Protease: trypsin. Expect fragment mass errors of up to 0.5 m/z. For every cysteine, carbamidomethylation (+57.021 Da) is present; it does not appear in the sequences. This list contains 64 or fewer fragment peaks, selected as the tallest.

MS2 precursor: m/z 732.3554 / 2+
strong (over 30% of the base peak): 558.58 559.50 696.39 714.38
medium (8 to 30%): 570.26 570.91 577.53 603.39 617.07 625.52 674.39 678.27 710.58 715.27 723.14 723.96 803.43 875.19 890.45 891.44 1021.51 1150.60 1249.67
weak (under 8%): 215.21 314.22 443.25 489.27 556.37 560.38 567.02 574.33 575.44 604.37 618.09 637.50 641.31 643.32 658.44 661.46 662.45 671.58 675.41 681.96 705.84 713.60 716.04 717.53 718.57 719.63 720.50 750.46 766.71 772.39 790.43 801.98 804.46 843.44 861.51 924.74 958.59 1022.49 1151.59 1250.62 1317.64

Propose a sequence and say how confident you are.
TLVEMSEANNDLK (99%)

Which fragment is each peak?
* 215.21 = b(2)
* 314.22 = b(3)
* 443.25 = b(4)
* 489.27 = y(4)
* 556.37 = b(5)-H2O
* 574.33 = b(5)
* 603.39 = y(5)
* 604.37 = y(5) isotope
* 625.52 = y(11)^2+
* 643.32 = b(6)-H2O
* 661.46 = b(6)
* 674.39 = y(6)
* 675.41 = y(6) isotope
* 681.96 = y(12)^2+
* 723.14 = prec-H2O^2+
* 772.39 = b(7)-H2O
* 790.43 = b(7)
* 803.43 = y(7)
* 804.46 = y(7) isotope
* 843.44 = b(8)-H2O
* 861.51 = b(8)
* 890.45 = y(8)
* 891.44 = y(8) isotope
* 958.59 = b(9)-NH3
* 1021.51 = y(9)
* 1022.49 = y(9) isotope
* 1150.60 = y(10)
* 1151.59 = y(10) isotope
* 1249.67 = y(11)
* 1250.62 = y(11) isotope
* 1317.64 = b(12)

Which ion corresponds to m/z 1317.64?
You are looking at b(12) at m/z 1317.64, which corresponds to the first 12 residues (TLVEMSEANNDL), charge 1+.

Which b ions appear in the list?
b2, b3, b4, b5, b6, b7, b8 and b12.

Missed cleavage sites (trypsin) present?
Zero.

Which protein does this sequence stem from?
Uncharacterized protein (CHLRE_06g270750v5, A0A2K3DND3), residues 317 to 329.